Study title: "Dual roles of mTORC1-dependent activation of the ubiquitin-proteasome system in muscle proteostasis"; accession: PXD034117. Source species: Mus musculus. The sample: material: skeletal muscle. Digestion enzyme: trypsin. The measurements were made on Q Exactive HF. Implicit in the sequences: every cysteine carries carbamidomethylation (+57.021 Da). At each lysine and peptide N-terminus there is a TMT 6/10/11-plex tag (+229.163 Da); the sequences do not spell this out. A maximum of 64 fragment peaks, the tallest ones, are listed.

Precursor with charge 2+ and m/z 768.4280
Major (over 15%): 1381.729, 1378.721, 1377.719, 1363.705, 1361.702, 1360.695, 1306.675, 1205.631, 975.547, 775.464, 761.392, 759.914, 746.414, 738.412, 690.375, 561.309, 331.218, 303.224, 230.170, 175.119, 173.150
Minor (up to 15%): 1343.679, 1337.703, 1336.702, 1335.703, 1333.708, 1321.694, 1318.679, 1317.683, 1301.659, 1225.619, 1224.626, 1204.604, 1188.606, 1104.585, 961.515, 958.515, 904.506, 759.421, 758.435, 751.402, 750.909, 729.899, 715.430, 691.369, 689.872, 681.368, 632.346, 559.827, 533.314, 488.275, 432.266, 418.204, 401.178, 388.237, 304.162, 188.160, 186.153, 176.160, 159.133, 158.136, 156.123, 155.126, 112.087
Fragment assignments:
ion	m/z
cleaved tag	230.17
y1	175.12
parent-NH3(2+)	759.91
y8	1205.63
y4	775.46
b3	561.31
y6	975.55
b1	331.22
b5	761.39
a1	303.22
parent-H2O(2+)	759.42
b4	632.35
b8(2+)	681.37
b2	432.27
a3	533.31
y7	1104.59
y3-NH3	401.18
y4(2+)	388.24
R-NH3 immonium	112.09
y4-NH3	758.44
y3	418.20
y2	304.16
y6-NH3	958.52
y5	904.51
y6(2+)	488.28
y8-NH3	1188.61
b6(2+)	559.83
Peptide candidates:
1. TTEAEKNER, probability 99%
Mods: only the fixed ones; Chemical formula: C58[13C]8H112N16[15N]2O23; Precursor mass error: +3.8 ppm; Cleavages seen: 8 of 8; Protein match: Moesin (Msn, P26041); Species: Mus musculus; Measured neutral mass: 1534.841 Da